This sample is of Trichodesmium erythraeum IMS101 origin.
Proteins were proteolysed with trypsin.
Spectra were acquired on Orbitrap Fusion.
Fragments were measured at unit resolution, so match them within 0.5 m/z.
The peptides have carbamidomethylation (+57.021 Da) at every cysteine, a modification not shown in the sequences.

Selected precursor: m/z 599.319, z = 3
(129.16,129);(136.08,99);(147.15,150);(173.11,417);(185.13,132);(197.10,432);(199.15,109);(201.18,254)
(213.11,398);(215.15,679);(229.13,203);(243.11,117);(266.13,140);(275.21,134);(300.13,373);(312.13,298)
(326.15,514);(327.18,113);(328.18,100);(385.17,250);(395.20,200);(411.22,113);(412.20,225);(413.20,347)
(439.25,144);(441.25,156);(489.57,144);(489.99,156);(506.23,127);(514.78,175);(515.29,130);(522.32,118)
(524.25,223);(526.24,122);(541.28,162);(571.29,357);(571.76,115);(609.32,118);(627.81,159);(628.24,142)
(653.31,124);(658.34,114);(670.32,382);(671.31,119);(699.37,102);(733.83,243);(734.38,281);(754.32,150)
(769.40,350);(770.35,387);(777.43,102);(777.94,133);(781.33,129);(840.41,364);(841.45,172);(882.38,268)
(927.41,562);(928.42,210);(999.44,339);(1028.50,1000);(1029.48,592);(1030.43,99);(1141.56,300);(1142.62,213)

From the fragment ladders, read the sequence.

Since the precursor at m/z 599.319 has charge 3+, its neutral mass is 1794.935 Da.

In the y series, reading runs from the C-terminus and begins at water plus a proton (19.018):
y1 147.15: +128.13 = K/Q
y2 275.21: +128.06 = K/Q
y3 412.20: +136.99 = H
y4 541.28: +129.08 = E
y5 670.32: +129.04 = E
y6 769.40: +99.08 = V
y7 840.41: +71.01 = A
y8 927.41: +87.00 = S
y9 1028.50: +101.09 = T
y10 1141.56: +113.06 = L/I
What is left from the last y ion to MH+: 654.38 = a stretch that the mass alone does not identify

Combined: <gap 654.38>LTSAVEEH(K/Q)(K/Q). These steps give only the mass of each gap. Each L may be isoleucine.

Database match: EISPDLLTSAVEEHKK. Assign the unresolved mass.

- EISPDL: calculated 654.322, observed 654.38
The peptide's calculated mass is 1794.936 Da.

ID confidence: confident, 99%
Peaks accounted for: 147.15: y1; 215.15: a2; 243.11: b2; 275.21: y2; 312.13: b3-H2O; 395.20: y3-NH3; 412.20: y3; 524.25: y4-NH3 or b5-H2O; 541.28: y4; 571.29: y10²⁺; 627.81: y11²⁺; 653.31: y5-NH3; 670.32: y5; 671.31: y5 isotope; 734.38: y13²⁺; 769.40: y6; 777.43: y14²⁺; 840.41: y7; 841.45: y7 isotope; 927.41: y8; 928.42: y8 isotope; 1028.50: y9; 1029.48: y9 isotope; 1141.56: y10; 1142.62: y10 isotope